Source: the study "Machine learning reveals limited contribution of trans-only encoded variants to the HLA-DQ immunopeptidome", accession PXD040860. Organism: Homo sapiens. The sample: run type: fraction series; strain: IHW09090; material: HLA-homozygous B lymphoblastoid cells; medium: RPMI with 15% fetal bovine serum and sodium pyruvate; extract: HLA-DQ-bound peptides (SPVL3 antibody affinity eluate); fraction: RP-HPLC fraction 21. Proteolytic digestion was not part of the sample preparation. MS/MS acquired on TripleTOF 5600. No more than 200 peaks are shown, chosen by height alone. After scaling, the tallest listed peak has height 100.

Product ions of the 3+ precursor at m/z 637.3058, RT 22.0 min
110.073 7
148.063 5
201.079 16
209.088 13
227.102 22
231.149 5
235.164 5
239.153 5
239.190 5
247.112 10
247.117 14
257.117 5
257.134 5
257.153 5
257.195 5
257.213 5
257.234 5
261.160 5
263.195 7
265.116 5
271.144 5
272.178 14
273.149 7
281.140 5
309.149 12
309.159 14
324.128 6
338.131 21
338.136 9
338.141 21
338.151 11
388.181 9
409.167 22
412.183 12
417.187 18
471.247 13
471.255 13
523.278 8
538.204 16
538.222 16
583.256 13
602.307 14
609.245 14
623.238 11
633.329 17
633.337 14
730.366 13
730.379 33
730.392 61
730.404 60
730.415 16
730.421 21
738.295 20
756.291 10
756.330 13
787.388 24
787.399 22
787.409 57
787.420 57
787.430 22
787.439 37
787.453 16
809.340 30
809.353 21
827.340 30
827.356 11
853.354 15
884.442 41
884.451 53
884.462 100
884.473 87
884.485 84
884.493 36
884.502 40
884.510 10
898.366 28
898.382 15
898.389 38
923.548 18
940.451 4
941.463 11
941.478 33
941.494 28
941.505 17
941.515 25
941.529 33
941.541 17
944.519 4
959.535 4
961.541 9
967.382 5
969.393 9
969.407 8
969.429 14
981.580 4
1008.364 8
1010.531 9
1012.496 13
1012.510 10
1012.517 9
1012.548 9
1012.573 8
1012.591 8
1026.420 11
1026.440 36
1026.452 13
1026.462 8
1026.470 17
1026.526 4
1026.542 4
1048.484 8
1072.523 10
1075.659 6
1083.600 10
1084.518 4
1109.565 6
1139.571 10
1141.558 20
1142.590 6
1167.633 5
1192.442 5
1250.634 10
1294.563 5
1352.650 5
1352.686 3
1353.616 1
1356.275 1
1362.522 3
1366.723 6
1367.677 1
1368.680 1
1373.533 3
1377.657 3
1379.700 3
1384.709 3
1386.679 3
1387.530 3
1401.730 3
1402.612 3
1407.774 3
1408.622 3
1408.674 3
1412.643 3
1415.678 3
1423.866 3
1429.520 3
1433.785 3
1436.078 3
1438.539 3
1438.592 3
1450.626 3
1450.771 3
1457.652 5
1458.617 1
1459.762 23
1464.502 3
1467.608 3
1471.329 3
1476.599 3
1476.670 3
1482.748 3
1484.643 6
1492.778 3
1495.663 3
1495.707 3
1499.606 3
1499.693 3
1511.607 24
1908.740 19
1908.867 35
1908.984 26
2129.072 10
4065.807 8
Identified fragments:
633.337  y5
730.392  y6
787.409  y7
884.462  y8
941.494  y9
471.247  y9 2+
1012.517  y10
227.102  b2
756.291  b7
827.340  b8
898.382  b9
969.407  b10
1026.440  b11
257.153  y4-NH3 2+
633.329  y13-H2O 2+
209.088  b2-H2O
338.136  b3-H2O
409.167  b4-H2O
538.222  b5-H2O
609.245  b6-H2O
738.295  b7-H2O
809.340  b8-H2O
Putative peptide: EPEAEAEAAAGPGPCERLL
Probability correct: 0.99
Next best: n/a
Formula: C80H128N22O30S; Theoretical neutral mass: 1908.8887 Da; Precursor error: +3.6 ppm; Cleavages seen: 9 of 18; From protein: Sequestosome-1 (SQSTM1, Q13501)